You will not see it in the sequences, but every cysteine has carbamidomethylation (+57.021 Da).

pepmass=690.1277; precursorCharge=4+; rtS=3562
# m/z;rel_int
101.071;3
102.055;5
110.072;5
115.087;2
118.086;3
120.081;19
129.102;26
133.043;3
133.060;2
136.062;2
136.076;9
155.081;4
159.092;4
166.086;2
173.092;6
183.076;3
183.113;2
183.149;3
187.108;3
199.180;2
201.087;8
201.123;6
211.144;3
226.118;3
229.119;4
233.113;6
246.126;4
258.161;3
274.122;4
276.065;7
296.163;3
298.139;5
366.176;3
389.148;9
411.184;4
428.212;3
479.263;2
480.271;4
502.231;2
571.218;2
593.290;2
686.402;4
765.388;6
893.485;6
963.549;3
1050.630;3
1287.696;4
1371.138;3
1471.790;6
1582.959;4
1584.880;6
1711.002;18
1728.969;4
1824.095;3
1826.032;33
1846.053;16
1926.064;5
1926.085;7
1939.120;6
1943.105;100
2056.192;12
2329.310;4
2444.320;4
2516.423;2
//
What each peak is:
y1 118.086
y2 233.113
y9 1050.630
y16 1846.053
y17 1943.105
y18 2056.192
y20 2329.310
y21 2444.320
b2 201.087
y17-NH3 1926.085
y17-NH3++ 963.549
b2-H2O 183.076
b3-H2O 296.163
b4-H2O 411.184
b5-H2O 571.218
a1 102.055
a2 173.092
internal LP-CO 183.149
internal LD-CO 201.123
internal LP 211.144
internal LD 229.119
internal CI-CO 246.126
internal CI 274.122
internal DC 276.065
internal LDC 389.148
internal LDCI 502.231
imm Q 101.071
imm C(cam) 133.043
Top hit: EALDCILPPTRPTDKPLRLPLQDV - 0.90
Modifications: only the fixed ones
Molecular formula: C122H205N33O37S
Monoisotopic mass: 2756.4895 Da
Share of listed intensity explained: 52%
Cleavages seen: 9 of 23
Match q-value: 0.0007
Taxon: Mus musculus
Residues whose order the peaks leave open: E1-A2, C5-I6, P9-K15, P16-Q22

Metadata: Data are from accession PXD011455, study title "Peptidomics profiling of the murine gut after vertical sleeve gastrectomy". Organism of origin: Mus musculus. Prep note: protease digestion skipped. Mass spectrometer: Q Exactive.